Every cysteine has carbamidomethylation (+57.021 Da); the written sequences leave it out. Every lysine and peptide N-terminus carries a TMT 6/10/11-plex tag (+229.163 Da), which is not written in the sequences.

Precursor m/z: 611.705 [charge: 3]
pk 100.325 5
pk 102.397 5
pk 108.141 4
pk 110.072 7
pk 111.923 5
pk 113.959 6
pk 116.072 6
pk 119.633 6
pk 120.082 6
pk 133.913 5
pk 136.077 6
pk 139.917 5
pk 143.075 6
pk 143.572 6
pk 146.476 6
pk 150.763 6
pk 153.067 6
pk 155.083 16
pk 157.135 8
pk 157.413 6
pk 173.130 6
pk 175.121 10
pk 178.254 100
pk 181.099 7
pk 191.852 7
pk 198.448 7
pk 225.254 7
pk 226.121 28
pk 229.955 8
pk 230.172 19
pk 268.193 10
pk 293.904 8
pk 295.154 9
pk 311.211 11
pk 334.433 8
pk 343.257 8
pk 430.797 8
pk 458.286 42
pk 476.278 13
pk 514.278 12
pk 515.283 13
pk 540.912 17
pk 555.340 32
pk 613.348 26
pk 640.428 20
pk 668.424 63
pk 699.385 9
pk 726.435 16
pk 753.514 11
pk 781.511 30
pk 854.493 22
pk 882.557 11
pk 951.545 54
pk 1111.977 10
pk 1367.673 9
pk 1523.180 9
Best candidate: IN(+0.98)PILTPGAIVTTHR, 0.99
Elemental formula: C80[13C]4H142N21[15N]O23
Theoretical neutral mass: 1832.0723 Da
Explained intensity: 56%
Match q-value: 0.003
Protein's organism: Desulfitobacterium hafniense
Order not shown by the fragments: G8-A9, T12-H14
Assignments:
imm(H)	110.072
int PG	155.083
y1	175.121
int PGA	226.121
whole tag	230.172
y2-NH3	295.154
b1	343.257
b2	458.286
y9 2+	476.278
y4	514.278
b3	555.340
y5	613.348
a4	640.428
b4	668.424
y6	726.435
a5	753.514
b5	781.511
y8	854.493
b6	882.557
y9	951.545

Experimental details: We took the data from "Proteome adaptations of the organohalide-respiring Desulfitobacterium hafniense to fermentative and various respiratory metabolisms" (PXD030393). Organism of origin: Desulfitobacterium hafniense DCB-2. The sample: strain: DCB-2; material: cells; extract: OFF-Gel peptide fraction; fraction: 10. Proteins were subjected to digestion with trypsin. Instrument: Orbitrap Fusion Lumos; fragmentation: HCD.